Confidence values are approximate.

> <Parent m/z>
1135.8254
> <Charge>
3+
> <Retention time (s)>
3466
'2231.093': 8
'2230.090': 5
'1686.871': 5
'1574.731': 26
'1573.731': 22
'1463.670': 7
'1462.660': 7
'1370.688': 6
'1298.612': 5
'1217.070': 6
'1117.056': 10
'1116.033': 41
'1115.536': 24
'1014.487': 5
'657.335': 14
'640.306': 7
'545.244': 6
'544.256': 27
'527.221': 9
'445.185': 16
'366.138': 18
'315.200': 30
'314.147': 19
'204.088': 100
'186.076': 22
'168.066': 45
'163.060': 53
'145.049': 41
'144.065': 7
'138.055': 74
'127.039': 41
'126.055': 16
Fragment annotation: y3 +PAK (315.200); y12 (1370.688); b3 +ANQ (314.147); b4 +M (445.185); b5 +V (544.256); b6 +I (657.335); b5-17 (527.221); b6-17 (640.306); HexNAc fragment oxonium (138.055); HexNAc fragment oxonium (144.065); HexNAc-2H2O oxonium (168.066); HexNAc-H2O oxonium (186.076); HexNAc oxonium (204.088); HexHexNAc oxonium (366.138); Y1^2 (1115.536); Y2^2 (1217.070); Y1 (2230.090); Y1^2 isotope (1116.033); Y1 isotope (2231.093)
First choice: ANQMVIPHN[Glycan:HexNAc2Hex6]TTFQTEPAK (very likely)
Mods: an N-glycan of composition HexNAc2Hex6 on N9
Monoisotopic mass: 3404.4699 Da
Precursor error: -4.6 ppm
Intensity explained: 66%
Species: Rattus norvegicus

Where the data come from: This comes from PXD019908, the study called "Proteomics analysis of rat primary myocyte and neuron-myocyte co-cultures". The sample is from Rattus norvegicus. Proteolysis was carried out with trypsin. Instrument of acquisition: Q Exactive.